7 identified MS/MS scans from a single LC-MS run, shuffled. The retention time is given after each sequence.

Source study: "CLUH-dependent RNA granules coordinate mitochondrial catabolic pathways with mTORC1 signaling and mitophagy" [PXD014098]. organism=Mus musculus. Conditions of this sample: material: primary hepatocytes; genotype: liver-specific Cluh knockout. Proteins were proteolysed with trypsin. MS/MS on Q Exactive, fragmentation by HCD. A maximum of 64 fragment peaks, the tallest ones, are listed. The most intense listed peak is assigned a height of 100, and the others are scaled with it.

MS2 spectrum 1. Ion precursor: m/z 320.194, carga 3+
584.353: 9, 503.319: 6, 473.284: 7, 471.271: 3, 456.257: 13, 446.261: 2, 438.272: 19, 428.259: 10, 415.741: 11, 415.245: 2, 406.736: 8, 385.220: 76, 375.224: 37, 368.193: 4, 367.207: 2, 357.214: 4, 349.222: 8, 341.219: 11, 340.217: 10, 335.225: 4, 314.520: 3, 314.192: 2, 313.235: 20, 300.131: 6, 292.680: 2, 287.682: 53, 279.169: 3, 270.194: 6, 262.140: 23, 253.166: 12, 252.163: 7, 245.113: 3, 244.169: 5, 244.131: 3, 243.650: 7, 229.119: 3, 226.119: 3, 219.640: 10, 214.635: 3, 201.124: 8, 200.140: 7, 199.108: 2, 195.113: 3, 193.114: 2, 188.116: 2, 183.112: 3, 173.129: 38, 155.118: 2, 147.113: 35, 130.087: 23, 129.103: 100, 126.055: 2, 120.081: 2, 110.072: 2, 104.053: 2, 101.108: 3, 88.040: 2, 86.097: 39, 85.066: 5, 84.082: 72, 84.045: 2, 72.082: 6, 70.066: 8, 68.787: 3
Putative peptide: DRLAKLN[+0.9840]K (high)
Ion assignments:
584.353: 9 b5, 503.319: 6 y4, 473.284: 7 n/a, 471.271: 3 n/a, 456.257: 13 b4, 446.261: 2 n/a, 438.272: 19 n/a, 428.259: 10 a4, 415.741: 11 n/a, 415.245: 2 n/a, 406.736: 8 b7^2, 385.220: 76 b3, 375.224: 37 y3, 368.193: 4 b3-NH3, 367.207: 2 b3-H2O, 357.214: 4 y3-H2O, 349.222: 8 b6^2, 341.219: 11 n/a, 340.217: 10 b6-H2O^2, 335.225: 4 n/a, 314.520: 3 precursor-NH3^3, 314.192: 2 precursor-H2O^3, 313.235: 20 n/a, 300.131: 6 n/a, 292.680: 2 b5^2, 287.682: 53 y5^2, 279.169: 3 y5-NH3^2, 270.194: 6 int. RL, 262.140: 23 y2, 253.166: 12 n/a, 252.163: 7 y4^2, 245.113: 3 y2-NH3, 244.169: 5 n/a, 244.131: 3 y2-H2O, 243.650: 7 y4-NH3^2, 229.119: 3 int. LN[+0.9840], 226.119: 3 n/a, 219.640: 10 n/a, 214.635: 3 n/a, 201.124: 8 int. LN[+0.9840]-CO, 200.140: 7 int. AK, 199.108: 2 n/a, 195.113: 3 n/a, 193.114: 2 b3^2, 188.116: 2 y3^2, 183.112: 3 n/a, 173.129: 38 n/a, 155.118: 2 n/a, 147.113: 35 y1, 130.087: 23 y1-NH3, 129.103: 100 y1-H2O, 126.055: 2 n/a, 120.081: 2 n/a, 110.072: 2 n/a, 104.053: 2 n/a, 101.108: 3 immonium K, 88.040: 2 a1, 86.097: 39 immonium L/I, 85.066: 5 n/a, 84.082: 72 immonium K-NH3, 84.045: 2 n/a, 72.082: 6 n/a, 70.066: 8 n/a, 68.787: 3 n/a
RT (min): 19.5

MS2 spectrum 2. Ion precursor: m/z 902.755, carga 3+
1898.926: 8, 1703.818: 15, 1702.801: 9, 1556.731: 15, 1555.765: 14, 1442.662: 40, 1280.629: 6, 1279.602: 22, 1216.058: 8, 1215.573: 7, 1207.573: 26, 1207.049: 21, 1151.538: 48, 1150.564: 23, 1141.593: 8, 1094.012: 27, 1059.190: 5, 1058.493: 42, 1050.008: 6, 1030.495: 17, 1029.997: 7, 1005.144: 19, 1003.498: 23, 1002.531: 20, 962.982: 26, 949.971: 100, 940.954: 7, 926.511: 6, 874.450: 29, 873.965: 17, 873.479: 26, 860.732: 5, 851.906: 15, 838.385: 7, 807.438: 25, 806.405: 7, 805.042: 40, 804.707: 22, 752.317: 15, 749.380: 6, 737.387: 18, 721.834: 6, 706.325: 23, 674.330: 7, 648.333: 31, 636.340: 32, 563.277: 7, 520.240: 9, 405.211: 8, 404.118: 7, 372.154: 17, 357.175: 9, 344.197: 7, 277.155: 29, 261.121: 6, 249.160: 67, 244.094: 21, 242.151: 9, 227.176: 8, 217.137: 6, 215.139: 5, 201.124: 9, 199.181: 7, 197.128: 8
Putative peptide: YLQDAGC[+57.0215]PVFLYEFQ[+0.9840]HTPSSFAK (high)
Ion assignments:
1898.926: 8 y16, 1703.818: 15 y14 13C, 1702.801: 9 y14, 1556.731: 15 b13, 1555.765: 14 y13, 1442.662: 40 y12, 1280.629: 6 n/a, 1279.602: 22 y11, 1216.058: 8 n/a, 1215.573: 7 y21^2, 1207.573: 26 n/a, 1207.049: 21 y21-NH3^2, 1151.538: 48 b10, 1150.564: 23 y10, 1141.593: 8 n/a, 1094.012: 27 y19^2, 1059.190: 5 n/a, 1058.493: 42 y18^2, 1050.008: 6 n/a, 1030.495: 17 y17^2 13C, 1029.997: 7 y17^2, 1005.144: 19 n/a, 1003.498: 23 y9, 1002.531: 20 n/a, 962.982: 26 n/a, 949.971: 100 y16^2, 940.954: 7 y16-H2O^2, 926.511: 6 n/a, 874.450: 29 y8, 873.965: 17 n/a, 873.479: 26 n/a, 860.732: 5 n/a, 851.906: 15 y14^2, 838.385: 7 n/a, 807.438: 25 n/a, 806.405: 7 n/a, 805.042: 40 n/a, 804.707: 22 n/a, 752.317: 15 n/a, 749.380: 6 n/a, 737.387: 18 y7, 721.834: 6 y12^2, 706.325: 23 n/a, 674.330: 7 n/a, 648.333: 31 n/a, 636.340: 32 y6, 563.277: 7 n/a, 520.240: 9 b4, 405.211: 8 b3, 404.118: 7 n/a, 372.154: 17 int. QDAG, 357.175: 9 n/a, 344.197: 7 int. PVF, 277.155: 29 b2, 261.121: 6 n/a, 249.160: 67 a2, 244.094: 21 int. QD, 242.151: 9 int. LQ, 227.176: 8 n/a, 217.137: 6 n/a, 215.139: 5 n/a, 201.124: 9 y2-NH3, 199.181: 7 n/a, 197.128: 8 int. PV
RT (min): 183.4

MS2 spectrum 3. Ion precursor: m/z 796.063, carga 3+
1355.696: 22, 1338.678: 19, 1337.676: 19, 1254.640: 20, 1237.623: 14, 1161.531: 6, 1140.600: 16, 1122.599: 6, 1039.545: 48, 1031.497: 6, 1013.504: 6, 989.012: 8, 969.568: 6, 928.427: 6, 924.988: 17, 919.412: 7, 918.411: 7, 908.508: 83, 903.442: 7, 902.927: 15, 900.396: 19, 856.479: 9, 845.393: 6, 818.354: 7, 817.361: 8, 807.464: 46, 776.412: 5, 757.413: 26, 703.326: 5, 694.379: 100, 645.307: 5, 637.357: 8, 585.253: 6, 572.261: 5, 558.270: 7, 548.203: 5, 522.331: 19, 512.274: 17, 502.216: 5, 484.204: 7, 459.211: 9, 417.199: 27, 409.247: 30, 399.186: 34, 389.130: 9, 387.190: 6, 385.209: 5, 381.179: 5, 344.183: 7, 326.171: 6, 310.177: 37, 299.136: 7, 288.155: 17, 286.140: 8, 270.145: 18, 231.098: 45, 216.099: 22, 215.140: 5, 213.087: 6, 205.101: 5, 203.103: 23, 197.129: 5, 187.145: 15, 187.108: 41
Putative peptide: SVTELN[+0.9840]GDTITNTMTLGDIVYK (high)
Ion assignments:
1355.696: 22 y12, 1338.678: 19 y12-NH3, 1337.676: 19 y12-H2O, 1254.640: 20 y11, 1237.623: 14 y11-NH3, 1161.531: 6 n/a, 1140.600: 16 y10, 1122.599: 6 y10-H2O, 1039.545: 48 y9, 1031.497: 6 b10, 1013.504: 6 n/a, 989.012: 8 n/a, 969.568: 6 n/a, 928.427: 6 n/a, 924.988: 17 n/a, 919.412: 7 b9 13C, 918.411: 7 b9, 908.508: 83 y8, 903.442: 7 n/a, 902.927: 15 n/a, 900.396: 19 b9-H2O, 856.479: 9 n/a, 845.393: 6 n/a, 818.354: 7 n/a, 817.361: 8 b8, 807.464: 46 y7, 776.412: 5 y14-H2O^2, 757.413: 26 n/a, 703.326: 5 n/a, 694.379: 100 y6, 645.307: 5 b6, 637.357: 8 y5, 585.253: 6 n/a, 572.261: 5 n/a, 558.270: 7 n/a, 548.203: 5 n/a, 522.331: 19 y4, 512.274: 17 b5-H2O, 502.216: 5 n/a, 484.204: 7 n/a, 459.211: 9 int. TELN[+0.9840], 417.199: 27 b4, 409.247: 30 y3, 399.186: 34 b4-H2O, 389.130: 9 int. N[+0.9840]GDT, 387.190: 6 int. GDTI, 385.209: 5 int. GDIV, 381.179: 5 n/a, 344.183: 7 int. TEL, 326.171: 6 int. TEL-H2O, 310.177: 37 y2, 299.136: 7 n/a, 288.155: 17 b3, 286.140: 8 int. LN[+0.9840]G, 270.145: 18 b3-H2O, 231.098: 45 int. TE, 216.099: 22 int. TN, 215.140: 5 int. TI, 213.087: 6 int. TE-H2O, 205.101: 5 n/a, 203.103: 23 int. TE-CO, 197.129: 5 int. TI-H2O, 187.145: 15 int. TI-CO, 187.108: 41 b2
RT (min): 182.0

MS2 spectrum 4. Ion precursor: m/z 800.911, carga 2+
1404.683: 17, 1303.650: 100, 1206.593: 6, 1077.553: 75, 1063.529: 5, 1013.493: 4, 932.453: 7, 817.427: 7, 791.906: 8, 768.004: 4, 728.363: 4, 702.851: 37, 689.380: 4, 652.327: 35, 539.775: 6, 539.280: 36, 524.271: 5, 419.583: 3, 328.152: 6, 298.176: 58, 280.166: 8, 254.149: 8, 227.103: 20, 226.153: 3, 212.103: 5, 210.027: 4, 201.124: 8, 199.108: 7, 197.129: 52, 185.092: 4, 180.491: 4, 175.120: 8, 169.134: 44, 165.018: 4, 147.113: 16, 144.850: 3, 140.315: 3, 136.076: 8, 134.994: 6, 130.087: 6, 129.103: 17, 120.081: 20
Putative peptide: PVTPEPYQLC[+57.0215]AVAR (high)
Ion assignments:
1404.683: 17 y12, 1303.650: 100 y11, 1206.593: 6 y10, 1077.553: 75 y9, 1063.529: 5 n/a, 1013.493: 4 n/a, 932.453: 7 n/a, 817.427: 7 y7, 791.906: 8 precursor-H2O^2, 768.004: 4 n/a, 728.363: 4 int. PEPYQL, 702.851: 37 y12^2, 689.380: 4 y6, 652.327: 35 y11^2, 539.775: 6 n/a, 539.280: 36 y9^2, 524.271: 5 b5, 419.583: 3 n/a, 328.152: 6 int. TPE, 298.176: 58 b3, 280.166: 8 b3-H2O, 254.149: 8 n/a, 227.103: 20 int. PE, 226.153: 3 n/a, 212.103: 5 n/a, 210.027: 4 n/a, 201.124: 8 int. VT, 199.108: 7 int. TP, 197.129: 52 b2, 185.092: 4 n/a, 180.491: 4 n/a, 175.120: 8 y1, 169.134: 44 a2, 165.018: 4 n/a, 147.113: 16 n/a, 144.850: 3 n/a, 140.315: 3 n/a, 136.076: 8 immonium Y, 134.994: 6 n/a, 130.087: 6 n/a, 129.103: 17 n/a, 120.081: 20 n/a
RT (min): 112.8

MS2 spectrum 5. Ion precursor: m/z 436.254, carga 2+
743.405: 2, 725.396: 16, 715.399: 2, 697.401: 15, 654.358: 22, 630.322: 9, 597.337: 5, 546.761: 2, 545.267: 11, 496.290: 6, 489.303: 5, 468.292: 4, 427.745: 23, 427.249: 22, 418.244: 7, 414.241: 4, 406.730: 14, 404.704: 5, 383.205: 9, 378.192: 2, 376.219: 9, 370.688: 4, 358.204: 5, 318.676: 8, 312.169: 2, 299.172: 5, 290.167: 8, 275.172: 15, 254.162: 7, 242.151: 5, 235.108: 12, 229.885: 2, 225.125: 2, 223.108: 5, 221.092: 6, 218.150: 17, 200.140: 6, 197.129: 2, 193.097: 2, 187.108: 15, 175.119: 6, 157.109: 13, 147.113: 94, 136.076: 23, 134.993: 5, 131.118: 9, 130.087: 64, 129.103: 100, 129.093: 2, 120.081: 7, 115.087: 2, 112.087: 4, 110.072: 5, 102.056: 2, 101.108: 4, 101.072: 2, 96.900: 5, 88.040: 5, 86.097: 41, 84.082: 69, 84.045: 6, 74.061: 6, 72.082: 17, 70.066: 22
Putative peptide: RPELTGAK (high)
Ion assignments:
743.405: 2 n/a, 725.396: 16 b7, 715.399: 2 y7, 697.401: 15 a7, 654.358: 22 b6, 630.322: 9 n/a, 597.337: 5 b5, 546.761: 2 n/a, 545.267: 11 n/a, 496.290: 6 b4, 489.303: 5 y5, 468.292: 4 a4, 427.745: 23 precursor-NH3^2, 427.249: 22 precursor-H2O^2, 418.244: 7 n/a, 414.241: 4 n/a, 406.730: 14 n/a, 404.704: 5 n/a, 383.205: 9 b3, 378.192: 2 n/a, 376.219: 9 y4, 370.688: 4 n/a, 358.204: 5 y7^2, 318.676: 8 b6-H2O^2, 312.169: 2 n/a, 299.172: 5 b5^2, 290.167: 8 b5-H2O^2, 275.172: 15 y3, 254.162: 7 b2, 242.151: 5 n/a, 235.108: 12 n/a, 229.885: 2 n/a, 225.125: 2 n/a, 223.108: 5 n/a, 221.092: 6 n/a, 218.150: 17 y2, 200.140: 6 y2-H2O, 197.129: 2 n/a, 193.097: 2 n/a, 187.108: 15 n/a, 175.119: 6 n/a, 157.109: 13 n/a, 147.113: 94 y1, 136.076: 23 n/a, 134.993: 5 n/a, 131.118: 9 n/a, 130.087: 64 y1-NH3, 129.103: 100 y1-H2O, 129.093: 2 n/a, 120.081: 7 n/a, 115.087: 2 n/a, 112.087: 4 immonium R-NH3, 110.072: 5 n/a, 102.056: 2 immonium E, 101.108: 4 immonium K, 101.072: 2 n/a, 96.900: 5 n/a, 88.040: 5 n/a, 86.097: 41 immonium L/I, 84.082: 69 immonium K-NH3, 84.045: 6 immonium E-H2O, 74.061: 6 immonium T, 72.082: 17 n/a, 70.066: 22 immonium P
RT (min): 24.5

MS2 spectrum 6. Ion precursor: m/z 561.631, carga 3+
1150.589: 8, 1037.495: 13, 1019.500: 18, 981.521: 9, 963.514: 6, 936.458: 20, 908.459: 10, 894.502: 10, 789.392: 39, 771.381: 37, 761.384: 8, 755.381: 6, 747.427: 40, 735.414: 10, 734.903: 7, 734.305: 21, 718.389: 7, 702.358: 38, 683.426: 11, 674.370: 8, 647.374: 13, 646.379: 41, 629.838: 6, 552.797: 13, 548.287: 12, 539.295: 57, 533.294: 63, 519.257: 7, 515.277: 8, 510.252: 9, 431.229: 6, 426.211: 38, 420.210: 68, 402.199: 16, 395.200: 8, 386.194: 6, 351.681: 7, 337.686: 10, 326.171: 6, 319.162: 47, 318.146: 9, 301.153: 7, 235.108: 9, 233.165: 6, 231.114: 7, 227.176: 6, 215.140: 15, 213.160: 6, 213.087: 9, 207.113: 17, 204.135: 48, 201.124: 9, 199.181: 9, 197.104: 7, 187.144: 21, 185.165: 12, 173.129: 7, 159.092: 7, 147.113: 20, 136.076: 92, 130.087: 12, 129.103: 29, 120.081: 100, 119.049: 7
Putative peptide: GRPDLYSFTLITN[+0.9840]GK (high)
Ion assignments:
1150.589: 8 b10, 1037.495: 13 n/a, 1019.500: 18 b9-H2O, 981.521: 9 y9, 963.514: 6 y9-H2O, 936.458: 20 b8, 908.459: 10 a8, 894.502: 10 y8, 789.392: 39 b7, 771.381: 37 b7-H2O, 761.384: 8 n/a, 755.381: 6 n/a, 747.427: 40 y7, 735.414: 10 n/a, 734.903: 7 n/a, 734.305: 21 n/a, 718.389: 7 n/a, 702.358: 38 b6, 683.426: 11 n/a, 674.370: 8 n/a, 647.374: 13 n/a, 646.379: 41 y6, 629.838: 6 n/a, 552.797: 13 n/a, 548.287: 12 n/a, 539.295: 57 b5, 533.294: 63 y5, 519.257: 7 b9^2, 515.277: 8 n/a, 510.252: 9 b9-H2O^2, 431.229: 6 n/a, 426.211: 38 b4, 420.210: 68 y4, 402.199: 16 y4-H2O, 395.200: 8 b7^2, 386.194: 6 b7-H2O^2, 351.681: 7 b6^2, 337.686: 10 n/a, 326.171: 6 int. PDL, 319.162: 47 y3, 318.146: 9 n/a, 301.153: 7 y3-H2O, 235.108: 9 int. SF, 233.165: 6 n/a, 231.114: 7 n/a, 227.176: 6 int. LI, 215.140: 15 int. TL, 213.160: 6 n/a, 213.087: 9 int. PD, 207.113: 17 int. SF-CO, 204.135: 48 y2, 201.124: 9 n/a, 199.181: 9 int. LI-CO, 197.104: 7 b2-NH3, 187.144: 21 int. TL-CO, 185.165: 12 n/a, 173.129: 7 n/a, 159.092: 7 n/a, 147.113: 20 y1, 136.076: 92 immonium Y, 130.087: 12 y1-NH3, 129.103: 29 y1-H2O, 120.081: 100 immonium F, 119.049: 7 n/a
RT (min): 140.8

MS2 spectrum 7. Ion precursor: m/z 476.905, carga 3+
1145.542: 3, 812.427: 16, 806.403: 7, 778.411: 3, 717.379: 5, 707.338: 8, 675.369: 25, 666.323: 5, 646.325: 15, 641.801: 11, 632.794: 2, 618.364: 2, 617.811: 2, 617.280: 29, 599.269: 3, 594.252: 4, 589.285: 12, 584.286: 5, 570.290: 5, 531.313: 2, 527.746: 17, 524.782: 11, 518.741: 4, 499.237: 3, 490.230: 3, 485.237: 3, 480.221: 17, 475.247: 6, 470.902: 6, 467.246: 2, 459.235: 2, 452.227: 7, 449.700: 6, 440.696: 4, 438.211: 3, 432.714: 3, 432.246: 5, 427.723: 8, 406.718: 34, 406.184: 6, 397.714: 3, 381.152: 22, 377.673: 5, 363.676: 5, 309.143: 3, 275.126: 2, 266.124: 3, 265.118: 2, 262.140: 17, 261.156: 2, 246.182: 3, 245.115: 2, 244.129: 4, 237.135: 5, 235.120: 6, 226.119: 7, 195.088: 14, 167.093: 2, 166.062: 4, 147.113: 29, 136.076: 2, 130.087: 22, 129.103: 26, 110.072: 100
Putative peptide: HGADVHHGSVGLDK (high)
Ion assignments:
1145.542: 3 n/a, 812.427: 16 y8, 806.403: 7 n/a, 778.411: 3 n/a, 717.379: 5 n/a, 707.338: 8 n/a, 675.369: 25 y7, 666.323: 5 n/a, 646.325: 15 y13^2, 641.801: 11 b13^2, 632.794: 2 b13-H2O^2, 618.364: 2 n/a, 617.811: 2 y12^2, 617.280: 29 b6, 599.269: 3 b6-H2O, 594.252: 4 n/a, 589.285: 12 a6, 584.286: 5 b12^2, 570.290: 5 n/a, 531.313: 2 y5, 527.746: 17 b11^2, 524.782: 11 y10^2, 518.741: 4 b11-H2O^2, 499.237: 3 b10^2, 490.230: 3 b10-H2O^2, 485.237: 3 n/a, 480.221: 17 b5, 475.247: 6 y9^2, 470.902: 6 precursor-H2O^3, 467.246: 2 n/a, 459.235: 2 n/a, 452.227: 7 a5, 449.700: 6 b9^2, 440.696: 4 b9-H2O^2, 438.211: 3 n/a, 432.714: 3 n/a, 432.246: 5 y4, 427.723: 8 n/a, 406.718: 34 y8^2, 406.184: 6 b8^2, 397.714: 3 y8-H2O^2, 381.152: 22 b4, 377.673: 5 b7^2, 363.676: 5 n/a, 309.143: 3 b6^2, 275.126: 2 int. HH, 266.124: 3 b3, 265.118: 2 n/a, 262.140: 17 y2, 261.156: 2 n/a, 246.182: 3 n/a, 245.115: 2 y2-NH3, 244.129: 4 y2-H2O, 237.135: 5 int. VH, 235.120: 6 n/a, 226.119: 7 n/a, 195.088: 14 b2, 167.093: 2 a2, 166.062: 4 n/a, 147.113: 29 y1, 136.076: 2 n/a, 130.087: 22 y1-NH3, 129.103: 26 y1-H2O, 110.072: 100 immonium H
RT (min): 20.1